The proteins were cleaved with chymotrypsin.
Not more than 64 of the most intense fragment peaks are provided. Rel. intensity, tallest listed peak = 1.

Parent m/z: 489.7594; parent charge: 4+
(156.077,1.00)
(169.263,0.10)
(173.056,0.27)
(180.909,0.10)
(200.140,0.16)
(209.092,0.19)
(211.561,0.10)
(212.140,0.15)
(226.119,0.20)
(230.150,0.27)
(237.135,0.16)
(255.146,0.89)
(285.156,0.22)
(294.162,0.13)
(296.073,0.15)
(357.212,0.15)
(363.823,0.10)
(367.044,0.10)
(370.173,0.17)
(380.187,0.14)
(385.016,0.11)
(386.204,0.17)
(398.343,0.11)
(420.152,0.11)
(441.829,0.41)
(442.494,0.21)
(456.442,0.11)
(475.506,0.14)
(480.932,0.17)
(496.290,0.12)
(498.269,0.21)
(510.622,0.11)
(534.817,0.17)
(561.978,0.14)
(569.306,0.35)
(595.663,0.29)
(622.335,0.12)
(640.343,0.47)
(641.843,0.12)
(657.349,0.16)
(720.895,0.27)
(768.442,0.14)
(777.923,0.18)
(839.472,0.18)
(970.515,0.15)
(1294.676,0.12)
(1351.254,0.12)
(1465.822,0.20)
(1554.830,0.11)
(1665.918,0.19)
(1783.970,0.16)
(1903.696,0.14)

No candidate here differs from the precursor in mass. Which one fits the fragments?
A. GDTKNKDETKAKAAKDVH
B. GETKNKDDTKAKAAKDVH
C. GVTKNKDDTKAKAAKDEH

Option A, GDTKNKDETKAKAAKDVH. The b and y ions that match come to 17 for A, 10 for B and 1 for C.

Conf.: very strong
Ions assigned: 156.077 is y1 +H, 255.146 is y2 +V, 370.173 is y3 +D, 498.269 is y4 +K, 569.306 is y5 +A, 285.156 is y5²⁺, 640.343 is y6 +A, 768.442 is y7 +K, 839.472 is y8 +A, 534.817 is y10²⁺ +TK, 720.895 is y13²⁺ +KDE, 480.932 is y13³⁺, 1554.830 is y14 +N, 777.923 is y14²⁺, 1783.970 is y16 +TK, 475.506 is y17⁴⁺ +D, 173.056 is b2 +GD, 380.187 is b7²⁺, 237.135 is y2-H2O, 622.335 is y6-H2O, 1294.676 is y12-H2O, 200.140 is int. KA, 212.140 is int. TK-H2O, 230.150 is int. TK, 386.204 is int. AAKD